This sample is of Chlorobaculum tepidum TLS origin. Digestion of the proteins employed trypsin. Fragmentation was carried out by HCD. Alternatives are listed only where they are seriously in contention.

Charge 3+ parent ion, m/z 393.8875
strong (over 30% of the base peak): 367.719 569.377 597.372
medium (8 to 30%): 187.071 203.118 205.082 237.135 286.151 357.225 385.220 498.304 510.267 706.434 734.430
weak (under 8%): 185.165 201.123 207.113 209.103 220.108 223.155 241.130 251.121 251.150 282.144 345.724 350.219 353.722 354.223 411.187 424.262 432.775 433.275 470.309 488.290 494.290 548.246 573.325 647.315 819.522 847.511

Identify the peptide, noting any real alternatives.
REVLVHIQGE
Probability correct: 99%
Other candidates: none

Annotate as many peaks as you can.
| m/z | ion |
|---|---|
| 205.082 | y2 |
| 286.151 | b2 |
| 385.220 | b3 |
| 498.304 | b4 |
| 597.372 | b5 |
| 734.430 | b6 |
| 367.719 | b6++ |
| 847.511 | b7 |
| 424.262 | b7++ |
| 488.290 | b8++ |
| 187.071 | y2-H2O |
| 357.225 | a3 |
| 470.309 | a4 |
| 569.377 | a5 |
| 706.434 | a6 |
| 819.522 | a7 |
| 223.155 | internal-HI-CO |
| 237.135 | internal-VH |
| 251.150 | internal-HI |
| 350.219 | internal-LVH |